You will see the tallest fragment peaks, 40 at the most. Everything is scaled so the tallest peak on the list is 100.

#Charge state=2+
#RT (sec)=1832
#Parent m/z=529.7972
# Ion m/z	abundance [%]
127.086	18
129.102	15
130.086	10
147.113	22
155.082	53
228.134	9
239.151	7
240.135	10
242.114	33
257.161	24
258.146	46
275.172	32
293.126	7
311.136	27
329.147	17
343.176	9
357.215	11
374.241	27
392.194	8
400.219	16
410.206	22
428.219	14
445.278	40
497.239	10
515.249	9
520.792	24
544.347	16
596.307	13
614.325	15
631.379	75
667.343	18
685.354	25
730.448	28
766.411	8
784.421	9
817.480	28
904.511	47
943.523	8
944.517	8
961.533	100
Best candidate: PGSSVSVAVQK
Confidence in the match: confident
Modified residues: none; Calculated monoisotopic mass: 1057.5768 Da; Neutral mass: 1057.580 Da; Termini: one end was not made by the enzyme; Order not fixed by the main ion series: none
Interpreted peaks:
961.533 y10
631.379 y6
155.082 b2
904.511 y9
258.146 y2-NH3
445.278 y4
242.114 b3
275.172 y2
730.448 y7
817.480 y8
374.241 y3
311.136 b4-H2O
685.354 b8
520.792 p-H2O(2+)
257.161 y2-H2O
410.206 b5-H2O
147.113 y1
667.343 b8-H2O
127.086 a2
329.147 b4
400.219 a5
544.347 y5
129.102 y1-H2O
428.219 b5
596.307 b7-H2O
357.215 y3-NH3
130.086 y1-NH3
497.239 b6-H2O
515.249 b6
228.134 internal VQ
784.421 b9
766.411 b9-H2O
944.517 y10-NH3
943.523 y10-H2O

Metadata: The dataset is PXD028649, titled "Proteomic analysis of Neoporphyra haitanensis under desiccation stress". Sample: Pyropia haitanensis. Recorded for this sample: material: thalli; treatment: hydrated (control). Protease: trypsin. Recorded with HCD fragmentation (instrument: Orbitrap Fusion Lumos).